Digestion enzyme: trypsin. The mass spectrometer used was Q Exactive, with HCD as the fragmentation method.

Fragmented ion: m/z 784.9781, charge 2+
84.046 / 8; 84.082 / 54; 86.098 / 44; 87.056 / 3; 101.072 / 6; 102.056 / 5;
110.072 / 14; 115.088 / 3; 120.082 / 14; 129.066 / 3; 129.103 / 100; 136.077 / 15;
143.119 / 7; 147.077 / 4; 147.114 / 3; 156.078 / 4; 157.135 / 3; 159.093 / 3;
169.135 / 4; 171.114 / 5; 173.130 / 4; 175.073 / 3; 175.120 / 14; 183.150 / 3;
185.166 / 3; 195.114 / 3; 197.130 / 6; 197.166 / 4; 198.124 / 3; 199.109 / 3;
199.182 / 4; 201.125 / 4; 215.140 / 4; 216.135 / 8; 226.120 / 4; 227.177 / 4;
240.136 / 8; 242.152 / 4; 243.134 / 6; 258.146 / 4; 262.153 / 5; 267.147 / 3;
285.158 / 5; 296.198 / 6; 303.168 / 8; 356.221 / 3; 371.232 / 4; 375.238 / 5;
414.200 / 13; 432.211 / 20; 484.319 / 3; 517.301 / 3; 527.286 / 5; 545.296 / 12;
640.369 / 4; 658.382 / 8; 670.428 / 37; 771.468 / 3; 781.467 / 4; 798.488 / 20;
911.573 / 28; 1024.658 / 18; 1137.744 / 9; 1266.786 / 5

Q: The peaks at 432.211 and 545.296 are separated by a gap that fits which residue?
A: The interval measures 113.085 and matches leucine or isoleucine (L/I), residue mass 113.084.

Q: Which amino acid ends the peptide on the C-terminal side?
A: It is arginine (R).

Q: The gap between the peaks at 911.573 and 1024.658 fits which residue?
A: The gap equals 113.085 and corresponds to leucine or isoleucine (L/I), which has a residue mass of 113.084.

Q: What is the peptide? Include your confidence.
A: SSKELLLQPVVISR
How sure: secure
Not ruled out: none

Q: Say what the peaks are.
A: 84.046 = immonium E-H2O, 84.082 = immonium K-NH3, 86.098 = immonium L/I, 101.072 = immonium Q, 102.056 = immonium E, 147.077 = a2, 169.135 = internal-PV-CO, 173.130 = internal-IS-CO, 175.073 = b2, 175.120 = y1, 197.130 = internal-PV, 198.124 = internal-QP-CO, 199.182 = internal-LL-CO, 201.125 = internal-IS, 215.140 = internal-EL-CO, 216.135 = internal-SK, 226.120 = internal-QP, 227.177 = internal-LL, 240.136 = internal-KE-H2O, 242.152 = internal-LQ, 243.134 = internal-EL, 258.146 = internal-KE, 262.153 = y2, 285.158 = b3-H2O, 296.198 = internal-PVV, 303.168 = b3, 356.221 = internal-ELL, 371.232 = internal-KEL, 375.238 = y3, 414.200 = b4-H2O, 432.211 = b4, 484.319 = internal-KELL, 517.301 = a5, 527.286 = b5-H2O, 545.296 = b5, 640.369 = b6-H2O, 658.382 = b6, 670.428 = y6, 771.468 = b7, 781.467 = y7-NH3, 798.488 = y7, 911.573 = y8, 1024.658 = y9, 1137.744 = y10, 1266.786 = y11

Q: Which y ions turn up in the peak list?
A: y1, y2, y3, y6, y7, y8, y9, y10 and y11.

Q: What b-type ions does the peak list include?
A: b2, b3, b4, b5, b6 and b7.

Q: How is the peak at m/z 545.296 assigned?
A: m/z 545.296 is b5: the first 5 residues (SSKEL), charge 1+.